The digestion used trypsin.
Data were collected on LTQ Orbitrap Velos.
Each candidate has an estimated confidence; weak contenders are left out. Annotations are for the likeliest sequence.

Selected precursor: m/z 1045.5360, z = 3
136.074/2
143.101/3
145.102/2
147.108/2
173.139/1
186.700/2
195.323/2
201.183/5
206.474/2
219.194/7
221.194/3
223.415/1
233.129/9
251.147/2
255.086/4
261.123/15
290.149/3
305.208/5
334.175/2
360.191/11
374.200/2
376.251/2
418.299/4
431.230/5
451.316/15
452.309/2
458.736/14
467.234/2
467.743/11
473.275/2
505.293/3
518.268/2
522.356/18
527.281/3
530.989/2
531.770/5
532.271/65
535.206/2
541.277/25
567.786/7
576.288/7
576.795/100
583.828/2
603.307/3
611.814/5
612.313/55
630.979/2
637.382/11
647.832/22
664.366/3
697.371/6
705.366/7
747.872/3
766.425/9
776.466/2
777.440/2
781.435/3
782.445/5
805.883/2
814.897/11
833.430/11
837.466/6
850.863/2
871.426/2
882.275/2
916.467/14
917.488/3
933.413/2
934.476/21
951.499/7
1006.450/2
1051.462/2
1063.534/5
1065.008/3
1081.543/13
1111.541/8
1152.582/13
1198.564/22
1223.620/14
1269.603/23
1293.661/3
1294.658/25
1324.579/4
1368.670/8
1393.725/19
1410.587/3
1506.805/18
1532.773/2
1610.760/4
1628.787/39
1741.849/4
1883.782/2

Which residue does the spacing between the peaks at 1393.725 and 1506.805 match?
The gap comes to 113.080. The residue that fits is leucine or isoleucine (L/I), residue mass 113.084.

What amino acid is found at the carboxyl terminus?
Lysine (K)

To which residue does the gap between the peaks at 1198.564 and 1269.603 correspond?
Gap 71.039: alanine (A), residue mass 71.037.

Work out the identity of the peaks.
{"y1": 451.32, "y2": 522.36, "y3": 637.38, "y4": 766.43, "y5": 837.47, "y6": 951.50, "y7": 1111.54, "y8": 1198.56, "y9": 1269.60, "y10": 1368.67, "y12": 1628.79, "y12²⁺": 814.90, "b1": 376.25, "b2": 505.29, "b4": 705.37, "b6": 833.43, "b7": 934.48, "b8": 1081.54, "b9": 1152.58, "b10": 1223.62, "b11": 1294.66, "b12": 1393.73, "b13": 1506.81, "y6-NH3²⁺": 467.74, "y12-H2O": 1610.76, "y12-H2O²⁺": 805.88, "b7-H2O": 916.47, "b8-H2O": 1063.53, "int(PY-CO)": 233.13, "int(PY)": 261.12, "int(FAA)": 290.15, "int(YVA)": 334.18, "int(PYV)": 360.19, "int(PYVA)": 431.23, "int(VLPY)": 473.28, "imm. Y": 136.07}

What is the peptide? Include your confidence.
1. (+304.21)-AEAEGATFAAAVLPYVASC(+57.02)NAEDAK(+304.21): 99%

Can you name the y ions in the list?
y1, y2, y3, y4, y5, y6, y7, y8, y9, y10 and y12.

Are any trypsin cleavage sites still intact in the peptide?
None were missed.